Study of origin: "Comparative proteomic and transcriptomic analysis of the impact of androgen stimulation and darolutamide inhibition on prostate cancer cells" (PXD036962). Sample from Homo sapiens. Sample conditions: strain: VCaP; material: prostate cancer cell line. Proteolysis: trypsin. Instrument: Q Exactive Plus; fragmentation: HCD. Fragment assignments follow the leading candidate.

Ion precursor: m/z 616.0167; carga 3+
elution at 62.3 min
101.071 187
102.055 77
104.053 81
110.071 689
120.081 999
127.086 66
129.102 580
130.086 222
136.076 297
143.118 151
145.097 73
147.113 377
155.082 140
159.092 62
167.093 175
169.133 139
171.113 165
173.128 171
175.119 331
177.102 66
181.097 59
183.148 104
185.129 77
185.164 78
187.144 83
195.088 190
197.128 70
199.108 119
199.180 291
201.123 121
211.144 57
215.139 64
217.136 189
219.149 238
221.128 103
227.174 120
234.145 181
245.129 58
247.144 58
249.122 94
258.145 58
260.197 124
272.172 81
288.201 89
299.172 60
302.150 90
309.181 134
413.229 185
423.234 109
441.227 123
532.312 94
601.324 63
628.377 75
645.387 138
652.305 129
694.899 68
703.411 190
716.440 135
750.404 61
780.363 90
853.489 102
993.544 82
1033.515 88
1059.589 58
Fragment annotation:
147.113,y1
234.145,y2
532.312,y5
645.387,y6
716.440,y7
853.489,y8
703.411,y13^2
247.144,b2
441.227,b4
993.544,b9
601.324,b11^2
750.404,b14^2
129.102,y1-H2O
130.086,y1-NH3
258.145,y5-NH3^2
628.377,y6-NH3
694.899,y13-NH3^2
219.149,a2
413.229,a4
143.118,internal LG-CO
167.093,internal GH-CO
171.113,internal LG
173.128,internal IS-CO
181.097,internal PT-H2O
185.129,internal AL
187.144,internal TL-CO
195.088,internal GH
197.128,internal TL-H2O
199.108,internal PT
199.180,internal LL-CO
201.123,internal IS
215.139,internal TL
227.174,internal LL
299.172,internal LGQ
101.071,Imm-Q
110.071,Imm-H
120.081,Imm-F
First choice: FVGHPTLLQHALGQISK
Probability: 0.99
Other contenders: none found
Modifications: none
Error: +1.2 ppm
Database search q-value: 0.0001
From protein: GATOR1 complex protein NPRL3 (NPRL3, Q12980)
Precursor neutral mass: 1845.028 Da
Order not fixed by the main ion series: F1-V2, G3-H4, P5-Q9, G13-Q14